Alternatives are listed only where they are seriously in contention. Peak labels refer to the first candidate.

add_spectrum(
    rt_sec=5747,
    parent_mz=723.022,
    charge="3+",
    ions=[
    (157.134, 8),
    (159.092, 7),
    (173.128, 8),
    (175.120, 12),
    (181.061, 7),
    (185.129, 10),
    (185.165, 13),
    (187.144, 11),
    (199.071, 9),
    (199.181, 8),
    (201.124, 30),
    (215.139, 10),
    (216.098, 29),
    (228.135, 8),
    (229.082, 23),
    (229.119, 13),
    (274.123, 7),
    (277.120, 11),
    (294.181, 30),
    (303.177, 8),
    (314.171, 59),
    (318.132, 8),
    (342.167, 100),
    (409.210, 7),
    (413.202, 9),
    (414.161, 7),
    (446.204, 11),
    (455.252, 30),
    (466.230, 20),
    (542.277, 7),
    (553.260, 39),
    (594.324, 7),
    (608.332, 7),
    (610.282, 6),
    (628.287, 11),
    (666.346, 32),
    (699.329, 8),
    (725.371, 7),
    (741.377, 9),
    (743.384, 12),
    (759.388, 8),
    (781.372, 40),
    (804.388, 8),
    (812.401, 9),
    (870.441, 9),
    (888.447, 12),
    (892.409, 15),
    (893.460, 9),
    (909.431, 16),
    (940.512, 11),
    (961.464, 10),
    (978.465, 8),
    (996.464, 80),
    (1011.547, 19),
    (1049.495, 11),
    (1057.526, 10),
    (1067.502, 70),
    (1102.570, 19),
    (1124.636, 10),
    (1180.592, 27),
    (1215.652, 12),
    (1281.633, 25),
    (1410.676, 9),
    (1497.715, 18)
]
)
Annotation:
294.181  y2
409.210  y3
466.230  y4
553.260  y5
666.346  y6
781.372  y7
909.431  y8
996.464  y9
1067.502  y10
1180.592  y11
1281.633  y12
1410.676  y13
1497.715  y14
229.082  b2
342.167  b3
455.252  b4
542.277  b5
892.409  y8-NH3
1049.495  y10-H2O
804.388  y15-H2O 2+
314.171  a3
157.134  int. LA-CO
173.128  int. LS-CO
185.129  int. LA
187.144  int. TL-CO
201.124  int. LS
215.139  int. TL
216.098  int. SQ
229.119  int. DI
318.132  int. SET
Top hit: (+42.01)-ADILSQSETLASQDLSGDFK
Confidence: 99%
Molecular formula: C92H147N23O37
Calculated mass: 2166.0328 Da
Explained intensity: 71%
Backbone bonds with an ion: 17 of 19
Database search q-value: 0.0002
Source protein: Kanadaptin (SLC4A1AP, Q9BWU0)
Residues: 2-21
Precursor neutral mass: 2166.044 Da
Stretches of unproven order: A1-D2, F19-K20

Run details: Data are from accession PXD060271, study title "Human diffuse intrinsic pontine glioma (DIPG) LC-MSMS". This one is from Homo sapiens. Sample conditions: material: cells; extract: anti-Flag immunoprecipitation. Proteins were subjected to digestion with trypsin. The instrument was Q Exactive HF, and the fragmentation method was HCD.